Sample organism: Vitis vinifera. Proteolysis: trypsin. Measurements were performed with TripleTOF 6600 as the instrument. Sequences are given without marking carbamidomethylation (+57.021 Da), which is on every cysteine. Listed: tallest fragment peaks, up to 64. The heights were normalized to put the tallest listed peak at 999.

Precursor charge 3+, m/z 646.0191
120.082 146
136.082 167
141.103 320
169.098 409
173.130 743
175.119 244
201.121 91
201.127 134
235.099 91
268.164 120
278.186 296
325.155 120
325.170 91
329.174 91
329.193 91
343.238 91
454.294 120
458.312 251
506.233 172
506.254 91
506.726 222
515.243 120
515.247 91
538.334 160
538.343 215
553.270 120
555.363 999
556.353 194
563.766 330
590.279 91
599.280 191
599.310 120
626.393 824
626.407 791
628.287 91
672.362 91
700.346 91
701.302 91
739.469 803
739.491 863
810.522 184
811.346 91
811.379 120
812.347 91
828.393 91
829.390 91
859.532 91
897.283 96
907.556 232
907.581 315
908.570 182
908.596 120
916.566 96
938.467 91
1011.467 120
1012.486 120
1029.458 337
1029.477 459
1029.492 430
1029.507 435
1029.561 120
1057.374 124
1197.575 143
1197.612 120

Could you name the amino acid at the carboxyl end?
Arginine, i.e. R.

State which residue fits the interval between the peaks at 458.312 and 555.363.
The residue mass of proline (P) is 97.053, which matches the gap of 97.051.

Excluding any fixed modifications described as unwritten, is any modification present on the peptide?
No.

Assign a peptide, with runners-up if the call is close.
* TVQSHFQSNPAIAPGLLR	99%

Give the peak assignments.
imm(F) at 120.08; internal PA-CO at 141.10; internal PA at 169.10; a2 at 173.13; y1 at 175.12; b2 at 201.12; internal PGL at 268.16; y5(2+) at 278.19; b3 at 329.17; y9(2+) at 454.29; y4 at 458.31; b9-H2O(2+) at 506.23; b9-NH3(2+) at 506.73; b9(2+) at 515.24; y5-NH3 at 538.33; b5 at 553.27; y5 at 555.36; b10(2+) at 563.77; b11-H2O(2+) at 590.28; b11(2+) at 599.28; y6 at 626.39; b6 at 700.35; y7 at 739.49; y8 at 810.52; b7-NH3 at 811.38; b7 at 828.39; b7 M+1 at 829.39; y9 at 907.58; y9 M+1 at 908.57; y9 M+1 at 908.60; b9-H2O at 1011.47; b9-NH3 at 1012.49; b9 at 1029.48; b11 at 1197.58

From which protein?
Peroxidase (VitviT2T_018413, A0ABY9CXL3), residues 47 to 64; the same sequence is also encoded elsewhere (other genes: 10).

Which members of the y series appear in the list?
y1, y4, y5, y6, y7, y8 and y9.

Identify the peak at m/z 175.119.
The peak at m/z 175.119 comes from y1, that is, the last residue (R), charge 1+.

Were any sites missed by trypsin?
It has none.